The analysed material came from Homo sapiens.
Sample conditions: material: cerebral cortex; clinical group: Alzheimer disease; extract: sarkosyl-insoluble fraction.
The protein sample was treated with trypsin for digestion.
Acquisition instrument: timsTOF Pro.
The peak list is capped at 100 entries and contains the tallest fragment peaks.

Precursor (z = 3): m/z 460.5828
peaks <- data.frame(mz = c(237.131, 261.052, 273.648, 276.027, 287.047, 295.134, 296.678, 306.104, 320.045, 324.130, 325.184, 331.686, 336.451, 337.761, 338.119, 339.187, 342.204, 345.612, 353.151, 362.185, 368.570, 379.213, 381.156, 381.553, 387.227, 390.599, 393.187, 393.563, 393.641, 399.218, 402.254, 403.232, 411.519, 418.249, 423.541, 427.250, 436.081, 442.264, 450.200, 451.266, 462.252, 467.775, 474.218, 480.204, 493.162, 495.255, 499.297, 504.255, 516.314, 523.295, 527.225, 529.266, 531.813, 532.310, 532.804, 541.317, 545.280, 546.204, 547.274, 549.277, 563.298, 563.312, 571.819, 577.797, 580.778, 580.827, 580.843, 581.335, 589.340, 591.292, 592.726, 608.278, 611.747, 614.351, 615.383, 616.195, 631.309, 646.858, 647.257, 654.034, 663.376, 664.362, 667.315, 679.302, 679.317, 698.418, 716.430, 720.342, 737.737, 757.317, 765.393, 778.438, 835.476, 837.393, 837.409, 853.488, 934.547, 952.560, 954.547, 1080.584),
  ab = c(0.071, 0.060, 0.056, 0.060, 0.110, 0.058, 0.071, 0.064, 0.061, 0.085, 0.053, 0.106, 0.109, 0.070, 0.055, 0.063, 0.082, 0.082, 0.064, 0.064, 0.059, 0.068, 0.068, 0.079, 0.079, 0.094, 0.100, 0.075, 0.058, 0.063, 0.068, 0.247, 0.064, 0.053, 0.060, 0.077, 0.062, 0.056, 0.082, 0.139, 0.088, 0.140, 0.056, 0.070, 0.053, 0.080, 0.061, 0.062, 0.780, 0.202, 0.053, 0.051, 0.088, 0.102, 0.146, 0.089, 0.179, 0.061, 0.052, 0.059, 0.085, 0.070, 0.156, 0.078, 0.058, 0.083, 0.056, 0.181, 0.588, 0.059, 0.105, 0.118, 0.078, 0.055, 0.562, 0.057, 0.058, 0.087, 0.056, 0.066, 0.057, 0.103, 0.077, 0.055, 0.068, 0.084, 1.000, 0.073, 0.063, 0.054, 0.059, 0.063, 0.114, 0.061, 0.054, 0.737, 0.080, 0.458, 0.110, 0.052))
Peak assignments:
- 716.430: y6
- 516.314: y4
- 853.488: y7
- 589.340: y10²⁺
- 615.383: y5
- 952.560: y8
- 403.232: y3
- 467.775: y8-H2O²⁺
- 451.266: internal HTVL
- 835.476: y7-H2O
- 532.310: y9-H2O²⁺ isotope
- 531.813: y9-H2O²⁺
- 646.858: y11²⁺
- 563.298: internal PQVHT
- 698.418: y6-H2O
- 580.827: y10-NH3²⁺
- 342.204: internal LVE
- 934.547: y8-H2O
- 427.250: y7²⁺
- 418.249: y7-H2O²⁺
Possible sequences:
  SDPQVHTVLVER	99%
Modifications: none; Chemical formula: C59H98N18O20; Precursor mass error: +4.4 ppm; Cleavages seen: 8 of 11; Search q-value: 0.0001; Protein's organism: Homo sapiens; Measured neutral mass: 1378.727 Da; Cleavage: one end was not made by the enzyme; Residues whose order the peaks leave open: P3-Q4, V10-R12